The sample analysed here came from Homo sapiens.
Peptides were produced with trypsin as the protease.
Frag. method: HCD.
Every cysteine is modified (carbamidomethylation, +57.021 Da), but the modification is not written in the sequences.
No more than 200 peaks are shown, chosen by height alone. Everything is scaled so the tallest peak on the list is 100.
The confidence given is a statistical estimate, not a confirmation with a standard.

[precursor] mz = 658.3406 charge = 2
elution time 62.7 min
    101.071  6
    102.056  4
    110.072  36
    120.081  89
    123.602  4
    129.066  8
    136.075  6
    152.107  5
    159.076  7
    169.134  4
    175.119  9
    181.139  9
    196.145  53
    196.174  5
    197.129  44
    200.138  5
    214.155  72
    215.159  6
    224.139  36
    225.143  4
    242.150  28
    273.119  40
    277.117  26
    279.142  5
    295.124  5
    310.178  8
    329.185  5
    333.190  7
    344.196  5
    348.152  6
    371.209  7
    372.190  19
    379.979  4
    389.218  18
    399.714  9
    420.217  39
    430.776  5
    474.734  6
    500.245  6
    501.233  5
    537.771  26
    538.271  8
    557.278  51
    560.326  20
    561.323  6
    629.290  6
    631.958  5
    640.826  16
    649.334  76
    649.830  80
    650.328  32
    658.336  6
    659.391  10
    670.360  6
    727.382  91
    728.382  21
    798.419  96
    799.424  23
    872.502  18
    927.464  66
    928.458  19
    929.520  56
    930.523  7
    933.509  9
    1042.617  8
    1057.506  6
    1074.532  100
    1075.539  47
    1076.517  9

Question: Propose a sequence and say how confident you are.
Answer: QLFEAGLHSSAR
ID confidence: 99%

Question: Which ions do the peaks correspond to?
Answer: 101.071: a1, 102.056: imm(E), 110.072: imm(H), 120.081: imm(F), 129.066: internal-AG, 159.076: internal-SA, 175.119: y1, 214.155: a2, 215.159: a2 iso1, 224.139: b2-H2O, 225.143: b2-H2O iso1, 242.150: b2, 277.117: internal-FE, 333.190: y3, 348.152: internal-FEA, 371.209: b3-H2O, 372.190: b3-NH3, 389.218: b3, 399.714: y8 2+, 420.217: y4, 500.245: b4-H2O, 501.233: b4-NH3, 537.771: y10 2+, 538.271: y10 2+ iso1, 557.278: y5, 629.290: b6-NH3, 649.334: p-H2O 2+, 649.830: p-NH3 2+, 650.328: p-NH3 2+ iso1, 658.336: p 2+, 670.360: y6, 727.382: y7, 728.382: y7 iso1, 798.419: y8, 799.424: y8 iso1, 927.464: y9, 1057.506: y10-NH3, 1074.532: y10, 1075.539: y10 iso1

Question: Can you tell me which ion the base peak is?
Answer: Assignment for m/z 1074.532: y10, i.e. the last 10 residues (FEAGLHSSAR), charge 1+.

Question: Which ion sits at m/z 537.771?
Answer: The annotation at m/z 537.771 is y10 2+, which stands for the last 10 residues (FEAGLHSSAR), charge 2+.

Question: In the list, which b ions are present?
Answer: b2 and b3.